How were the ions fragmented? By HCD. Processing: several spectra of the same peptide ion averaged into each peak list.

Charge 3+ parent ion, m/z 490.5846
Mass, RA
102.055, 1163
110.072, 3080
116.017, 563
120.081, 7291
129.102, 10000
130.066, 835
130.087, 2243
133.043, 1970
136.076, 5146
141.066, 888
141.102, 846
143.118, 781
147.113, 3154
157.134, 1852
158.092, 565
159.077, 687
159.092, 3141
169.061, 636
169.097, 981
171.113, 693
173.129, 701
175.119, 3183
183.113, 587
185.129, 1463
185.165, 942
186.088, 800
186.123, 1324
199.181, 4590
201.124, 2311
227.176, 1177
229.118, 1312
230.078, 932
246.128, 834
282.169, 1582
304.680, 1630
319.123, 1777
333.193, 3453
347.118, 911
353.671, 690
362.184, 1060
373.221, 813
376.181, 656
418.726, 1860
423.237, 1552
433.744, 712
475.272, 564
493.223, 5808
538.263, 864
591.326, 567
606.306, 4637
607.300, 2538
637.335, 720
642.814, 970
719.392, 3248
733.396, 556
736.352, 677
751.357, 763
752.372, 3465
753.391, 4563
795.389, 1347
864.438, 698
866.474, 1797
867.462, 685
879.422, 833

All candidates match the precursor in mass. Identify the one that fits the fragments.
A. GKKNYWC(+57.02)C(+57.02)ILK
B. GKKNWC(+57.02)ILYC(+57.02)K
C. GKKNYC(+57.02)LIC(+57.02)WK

Best fit: C
Count of matched b and y ions: 5 for A, 3 for B and 12 for C.

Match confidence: almost certain
Fragment annotation:
y_1-H2O	129.102
y_1-NH3	130.087
imm. C(cam)	133.043
imm. Y	136.076
y_1	147.113
imm. W	159.092
b_2-NH3	169.097
b_2	186.123
y_2	333.193
b_6++	376.181
y_3	493.223
b_5	591.326
y_4	606.306
y_4 M+1	607.300
y_9++	642.814
y_5	719.392
b_6	751.357
b_7	864.438
y_6	879.422